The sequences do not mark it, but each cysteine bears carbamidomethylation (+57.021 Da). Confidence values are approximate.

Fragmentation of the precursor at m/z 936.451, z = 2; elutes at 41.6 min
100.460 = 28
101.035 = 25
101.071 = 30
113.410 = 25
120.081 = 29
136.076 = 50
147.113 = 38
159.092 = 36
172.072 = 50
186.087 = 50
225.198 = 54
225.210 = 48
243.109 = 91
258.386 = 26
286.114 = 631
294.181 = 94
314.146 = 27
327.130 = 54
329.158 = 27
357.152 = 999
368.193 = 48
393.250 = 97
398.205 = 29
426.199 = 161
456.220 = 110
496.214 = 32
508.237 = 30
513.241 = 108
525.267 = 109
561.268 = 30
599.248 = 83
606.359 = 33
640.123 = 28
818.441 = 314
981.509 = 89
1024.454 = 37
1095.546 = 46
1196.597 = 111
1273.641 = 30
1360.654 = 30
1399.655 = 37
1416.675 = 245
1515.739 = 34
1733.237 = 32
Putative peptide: (carb)-GANAVGYTNYPDNVVFK (0.90)
PTMs: carbamylation on the N-terminus; Theoretical neutral mass: 1870.8850 Da; Explained intensity: 83%; Order not shown by the fragments: P11-D12, N13-V14
Interpreted peaks: b1 = 101.035 | F immonium = 120.081 | Y immonium = 136.076 | y1 = 147.113 | b2 = 172.072 | internal AN = 186.087 | b3 = 286.114 | y2 = 294.181 | internal PDN = 327.130 | a4 = 329.158 | b4 = 357.152 | y3 = 393.250 | internal PDNV = 426.199 | b5 = 456.220 | b6-NH3 = 496.214 | b6 = 513.241 | internal PDNVV = 525.267 | y5 = 606.359 | y7 = 818.441 | y8 = 981.509 | y9 = 1095.546 | y10 = 1196.597 | y12-NH3 = 1399.655 | y12 = 1416.675 | y13 = 1515.739

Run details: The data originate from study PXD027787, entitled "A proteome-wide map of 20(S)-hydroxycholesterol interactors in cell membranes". The sample is from Mus musculus. Sample conditions: strain: NIH3T3; material: cell lysate; extract: biotinylated 20(S)-hydroxycholesterol probe pulldown. Proteolysis: trypsin. Fragmentation by HCD.